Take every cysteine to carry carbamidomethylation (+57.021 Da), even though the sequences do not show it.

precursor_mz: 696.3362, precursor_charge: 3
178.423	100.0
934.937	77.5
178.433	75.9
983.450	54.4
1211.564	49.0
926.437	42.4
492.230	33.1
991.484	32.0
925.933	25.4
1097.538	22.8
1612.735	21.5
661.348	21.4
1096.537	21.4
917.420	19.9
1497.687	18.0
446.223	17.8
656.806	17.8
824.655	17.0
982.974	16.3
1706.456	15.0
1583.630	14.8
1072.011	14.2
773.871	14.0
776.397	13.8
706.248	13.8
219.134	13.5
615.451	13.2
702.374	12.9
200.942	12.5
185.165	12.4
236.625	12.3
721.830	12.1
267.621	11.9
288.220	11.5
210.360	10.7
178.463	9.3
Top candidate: VIEHIM(+15.99)EDLDTNADKQLS
Estimated probability: 90%
Theoretical neutral mass: 2085.9889 Da; Error: -1.0 ppm; Explained intensity: 50%; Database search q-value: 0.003; Protein match: Protein S100-A9 (S100A9, P06702); Position in protein: 58-75; Species: Homo sapiens; Neutral mass: 2085.987 Da; Termini: one end was not made by the enzyme; Order not shown by the fragments: V1-D8, K15-Q16, L17-S18
Interpreted peaks:
178.423	100.0 = n/a
934.937	77.5 = b(16)++
178.433	75.9 = n/a
983.450	54.4 = b(8)+
1211.564	49.0 = b(10)+
926.437	42.4 = b(16)-NH3++
492.230	33.1 = b(8)++
991.484	32.0 = n/a
925.933	25.4 = b(16)-H2O++
1097.538	22.8 = b(9)+ M+1
1612.735	21.5 = b(14)+
661.348	21.4 = y(6)+
1096.537	21.4 = b(9)+
917.420	19.9 = n/a
1497.687	18.0 = b(13)+
446.223	17.8 = n/a
656.806	17.8 = b(11)++
824.655	17.0 = n/a
982.974	16.3 = b(17)-NH3++
1706.456	15.0 = n/a
1583.630	14.8 = n/a
1072.011	14.2 = n/a
773.871	14.0 = n/a
776.397	13.8 = n/a
706.248	13.8 = n/a
219.134	13.5 = y(2)+
615.451	13.2 = n/a
702.374	12.9 = n/a
200.942	12.5 = n/a
185.165	12.4 = a(2)+
236.625	12.3 = n/a
721.830	12.1 = n/a
267.621	11.9 = n/a
288.220	11.5 = n/a
210.360	10.7 = n/a
178.463	9.3 = n/a

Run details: The specimen is from Homo sapiens. The sample: material: synovial fluid, immunoprecipitated; clinical group: rheumatoid arthritis. Digestion protease: trypsin. Instrument: Orbitrap Fusion Lumos; fragmentation: HCD.